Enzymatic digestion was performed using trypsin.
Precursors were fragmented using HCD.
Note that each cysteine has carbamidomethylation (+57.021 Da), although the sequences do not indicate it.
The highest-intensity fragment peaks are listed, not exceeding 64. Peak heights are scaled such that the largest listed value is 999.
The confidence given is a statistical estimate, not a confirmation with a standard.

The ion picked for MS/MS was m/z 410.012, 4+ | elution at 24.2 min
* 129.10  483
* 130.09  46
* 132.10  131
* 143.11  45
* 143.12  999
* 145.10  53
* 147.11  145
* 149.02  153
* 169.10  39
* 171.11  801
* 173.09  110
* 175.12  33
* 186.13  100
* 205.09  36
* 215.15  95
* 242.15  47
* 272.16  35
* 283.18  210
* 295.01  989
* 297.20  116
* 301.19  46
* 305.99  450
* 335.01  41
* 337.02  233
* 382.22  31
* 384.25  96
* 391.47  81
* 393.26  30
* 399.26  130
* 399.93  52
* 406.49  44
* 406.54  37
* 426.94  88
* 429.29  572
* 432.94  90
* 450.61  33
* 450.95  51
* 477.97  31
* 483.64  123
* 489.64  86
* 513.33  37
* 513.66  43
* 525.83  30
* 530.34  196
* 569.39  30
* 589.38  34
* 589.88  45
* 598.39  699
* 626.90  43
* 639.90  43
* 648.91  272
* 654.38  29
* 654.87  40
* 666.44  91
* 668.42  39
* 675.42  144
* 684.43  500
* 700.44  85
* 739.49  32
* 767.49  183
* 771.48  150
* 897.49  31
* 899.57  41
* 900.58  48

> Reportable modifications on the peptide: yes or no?
Nope.

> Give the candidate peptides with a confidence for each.
VAVATPAKKAAVTPGKK
Confidence: secure, 99%

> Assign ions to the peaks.
y1-H2O 129.10, y1-NH3 130.09, a2 143.12, internal-AT-CO 145.10, y1 147.11, internal-PA 169.10, b2 171.11, internal-AT 173.09, internal-GK 186.13, y4^2 215.15, internal-AVA 242.15, internal-VAT 272.16, internal-PGK 283.18, internal-PAK 297.20, y12^3 399.26, y4 429.29, y13^3 432.94, y15^3 489.64, y16^3 513.33, y16^3 isotope 513.66, y5 530.34, y12-H2O^2 589.38, y12-H2O^2 isotope 589.88, y12^2 598.39, y13-H2O^2 639.90, y13^2 648.91, y14-H2O^2 675.42, y14^2 684.43, y7 700.44, y8 771.48, y9 899.57